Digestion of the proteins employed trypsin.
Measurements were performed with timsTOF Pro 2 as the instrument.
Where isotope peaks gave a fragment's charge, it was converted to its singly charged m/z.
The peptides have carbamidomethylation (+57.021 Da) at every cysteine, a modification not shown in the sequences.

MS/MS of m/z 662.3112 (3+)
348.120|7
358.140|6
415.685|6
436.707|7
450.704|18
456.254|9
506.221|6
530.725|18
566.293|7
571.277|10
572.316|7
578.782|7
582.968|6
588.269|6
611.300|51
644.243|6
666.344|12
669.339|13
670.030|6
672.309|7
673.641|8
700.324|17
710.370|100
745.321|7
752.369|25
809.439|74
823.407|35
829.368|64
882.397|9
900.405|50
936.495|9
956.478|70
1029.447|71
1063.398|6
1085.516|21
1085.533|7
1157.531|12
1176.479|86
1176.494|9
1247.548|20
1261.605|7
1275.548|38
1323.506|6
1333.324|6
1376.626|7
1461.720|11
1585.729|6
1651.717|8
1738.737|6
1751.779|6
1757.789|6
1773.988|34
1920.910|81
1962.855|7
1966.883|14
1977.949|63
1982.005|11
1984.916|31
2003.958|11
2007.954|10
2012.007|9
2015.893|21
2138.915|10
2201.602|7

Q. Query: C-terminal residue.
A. Residue: lysine (K).

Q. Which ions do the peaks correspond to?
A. y5 611.300; y6 +V 710.370; y7 +V 809.439; y8 +M(ox) 956.478; y9 +E 1085.516; y10++ +A 578.782; b4 456.254; b5 +D 571.277; b6 +E 700.324; b7 +E 829.368; b8 +A 900.405; b8++ 450.704; b9 +E 1029.447; b10 +M(ox) 1176.479; b11 +V 1275.548; b13++ +VD 745.321; b15 +YV 1751.779; b8-H2O 882.397; b9-H2O++ 506.221; a11 1247.548; precursor 1984.916; internal AEM(ox) 348.120

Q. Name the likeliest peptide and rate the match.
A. LRGEDEEAEM(ox)VVDYVSK
How sure: confident, 99%

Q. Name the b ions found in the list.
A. b4, b5, b6, b7, b8, b9, b10, b11, b13 and b15.